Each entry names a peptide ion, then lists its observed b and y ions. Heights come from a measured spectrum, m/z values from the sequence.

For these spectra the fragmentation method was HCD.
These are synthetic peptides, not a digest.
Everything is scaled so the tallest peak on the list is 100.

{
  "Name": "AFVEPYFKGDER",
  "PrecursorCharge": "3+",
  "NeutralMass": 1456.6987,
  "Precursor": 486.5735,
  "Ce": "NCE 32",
  "mz": [175.119,219.113,304.162,318.181,376.190,457.722,476.210,506.248,570.770,604.305,620.304,693.838,751.373,914.437,1011.489,1140.532],
  "intensity": [9,28,68,2,5,11,21,100,8,19,13,3,32,14,39,2],
  "ann": ["y_1","b_2","y_2","b_3","y_6²⁺","y_7²⁺","y_4","y_8²⁺","y_9²⁺","y_5","y_10²⁺","y_11²⁺","y_6","y_7","y_8","y_9"]
}

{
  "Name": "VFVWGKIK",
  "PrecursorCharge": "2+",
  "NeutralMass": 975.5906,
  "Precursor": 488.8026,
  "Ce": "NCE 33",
  "mz": [147.113,247.144,260.197,316.200,346.213,365.734,388.292,439.268,445.313,532.292,631.393,730.461,877.529],
  "intensity": [16,86,11,2,7,8,8,11,44,2,100,94,27],
  "ann": ["y_1","b_2","y_2","y_5²⁺","b_3","y_6²⁺","y_3","y_7²⁺","y_4","b_4","y_5","y_6","y_7"]
}

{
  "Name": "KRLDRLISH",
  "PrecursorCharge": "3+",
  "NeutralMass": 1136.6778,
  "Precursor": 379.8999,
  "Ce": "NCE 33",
  "mz": [156.077,243.109,285.203,313.193,335.211,356.193,391.753,427.248,448.295,491.811,513.314],
  "intensity": [100,23,3,7,28,4,11,7,12,19,15],
  "ann": ["y_1","y_2","b_2","y_5²⁺","b_5²⁺","y_3","b_6²⁺","y_7²⁺","b_7²⁺","b_8²⁺","b_4"]
}

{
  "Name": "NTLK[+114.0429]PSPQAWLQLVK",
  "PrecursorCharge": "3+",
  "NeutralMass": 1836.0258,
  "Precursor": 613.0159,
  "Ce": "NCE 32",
  "mz": [147.113,216.098,244.166,246.181,329.182,359.265,426.732,487.324,526.280,541.821,571.320,585.338,600.408,633.864,754.933,786.487,857.524,985.583,1051.553,1082.636,1169.668,1266.720],
  "intensity": [36,56,4,17,19,15,9,26,4,85,23,8,55,20,29,69,100,17,9,33,11,61],
  "ann": ["y_1","b_2","y_4²⁺","y_2","b_3","y_3","b_7²⁺","y_4","b_9²⁺","y_9²⁺","b_4","y_10²⁺","y_5","y_11²⁺","y_12²⁺","y_6","y_7","y_8","b_9","y_9","y_10","y_11"]
}

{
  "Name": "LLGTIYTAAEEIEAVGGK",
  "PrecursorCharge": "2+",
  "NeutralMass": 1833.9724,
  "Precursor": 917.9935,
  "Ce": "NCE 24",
  "mz": [147.113,204.134,227.175,261.156,284.197,360.224,385.245,431.261,498.329,560.304,661.392,669.333,673.388,725.875,762.440,802.430,804.909,833.477,861.451,904.514,931.473,1002.510,1033.556,1073.547,1162.599,1174.595,1275.683,1337.658,1404.726,1450.742,1475.763,1551.790,1574.831,1608.812],
  "intensity": [2,5,23,51,8,12,47,16,28,15,10,4,10,1,6,16,4,7,3,3,29,52,3,50,3,65,2,100,1,21,1,3,2,14],
  "ann": ["y_1","y_2","b_2","y_3","b_3","y_4","b_4","y_5","b_5","y_6","b_6","y_13²⁺","y_7","y_14²⁺","b_7","y_8","y_16²⁺","b_8","y_17²⁺","b_9","y_9","y_10","b_10","y_11","b_11","y_12","b_12","y_13","b_13","y_14","b_14","y_15","b_15","y_16"]
}

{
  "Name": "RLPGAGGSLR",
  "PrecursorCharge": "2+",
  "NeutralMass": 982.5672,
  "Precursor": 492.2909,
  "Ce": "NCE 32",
  "mz": [175.119,270.192,276.666,288.203,305.177,348.693,357.698,424.267,432.257,489.278,495.304,552.325,560.315,609.347,617.337,696.379,714.389,809.463,827.473],
  "intensity": [46,19,3,3,2,3,28,3,2,7,6,5,6,14,14,36,100,20,38],
  "ann": ["y_1","b_2","b_6²⁺","y_2","b_7²⁺","b_8²⁺","y_8²⁺","b_4","y_4","y_5","b_5","b_6","y_6","b_7","y_7","b_8","y_8","b_9","y_9"]
}

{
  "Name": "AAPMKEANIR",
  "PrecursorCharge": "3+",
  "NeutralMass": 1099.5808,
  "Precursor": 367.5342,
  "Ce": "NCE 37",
  "mz": [143.081,175.119,240.134,288.203,365.714,371.175,402.246,431.234,473.283,602.326,730.421,861.461],
  "intensity": [34,53,7,31,12,4,19,3,63,100,63,31],
  "ann": ["b_2","y_1","b_3","y_2","y_6²⁺","b_4","y_3","y_7²⁺","y_4","y_5","y_6","y_7"]
}

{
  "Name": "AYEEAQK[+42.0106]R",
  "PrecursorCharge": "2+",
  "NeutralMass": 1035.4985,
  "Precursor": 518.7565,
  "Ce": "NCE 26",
  "mz": [175.119,235.108,272.664,345.224,364.150,401.706,473.283,483.238,493.193,544.320,564.230,673.363,802.405,862.394,965.469],
  "intensity": [8,50,4,12,13,10,22,15,6,43,3,63,100,1,2],
  "ann": ["y_1","b_2","y_4²⁺","y_2","b_3","y_6²⁺","y_3","y_7²⁺","b_4","y_4","b_5","y_5","y_6","b_7","y_7"]
}

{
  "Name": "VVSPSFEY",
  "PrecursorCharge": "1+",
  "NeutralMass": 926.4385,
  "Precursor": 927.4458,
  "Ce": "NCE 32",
  "mz": [182.081,199.144,286.176,311.124,383.229,458.192,470.261,545.224,617.329,642.277,729.309,746.372],
  "intensity": [6,27,21,15,3,22,4,5,5,100,29,4],
  "ann": ["y_1","b_2","b_3","y_2","b_4","y_3","b_5","y_4","b_6","y_5","y_6","b_7"]
}

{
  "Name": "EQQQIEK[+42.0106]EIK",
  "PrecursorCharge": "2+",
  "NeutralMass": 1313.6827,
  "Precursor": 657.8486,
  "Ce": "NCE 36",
  "mz": [147.113,258.108,260.197,389.239,559.345,688.388,801.472,929.530,1057.589],
  "intensity": [84,40,64,54,98,100,76,32,22],
  "ann": ["y_1","b_2","y_2","y_3","y_4","y_5","y_6","y_7","y_8"]
}